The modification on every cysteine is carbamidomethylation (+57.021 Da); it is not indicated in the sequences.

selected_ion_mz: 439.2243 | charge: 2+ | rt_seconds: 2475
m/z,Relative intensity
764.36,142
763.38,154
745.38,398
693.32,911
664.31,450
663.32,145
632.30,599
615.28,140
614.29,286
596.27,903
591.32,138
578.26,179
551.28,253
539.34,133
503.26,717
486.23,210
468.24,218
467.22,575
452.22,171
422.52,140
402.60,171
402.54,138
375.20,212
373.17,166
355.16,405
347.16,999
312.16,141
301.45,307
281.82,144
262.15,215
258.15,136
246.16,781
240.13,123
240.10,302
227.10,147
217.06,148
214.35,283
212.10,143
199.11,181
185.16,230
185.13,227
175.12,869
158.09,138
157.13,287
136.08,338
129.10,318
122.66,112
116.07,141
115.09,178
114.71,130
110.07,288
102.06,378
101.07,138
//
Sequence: LAPEYER
ID confidence: fairly confident, 95%
PTMs: none | Elemental formula: C39H60N10O13 | Precursor error: -0.1 ppm | Bonds covered: 5 of 6 | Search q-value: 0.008 | Order taken from the database: Y5-E6
Fragment matches: 102.06 immonium E, 136.08 immonium Y, 157.13 a2, 158.09 y1-NH3, 175.12 y1, 185.13 b2, 347.16 y5²⁺, 467.22 y3, 578.26 y4-H2O, 596.27 y4, 693.32 y5, 764.36 y6

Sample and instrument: Origin (species): Sus scrofa domesticus. Proteolysis was carried out with trypsin. MS instrument: Q Exactive HF | fragmentation: HCD.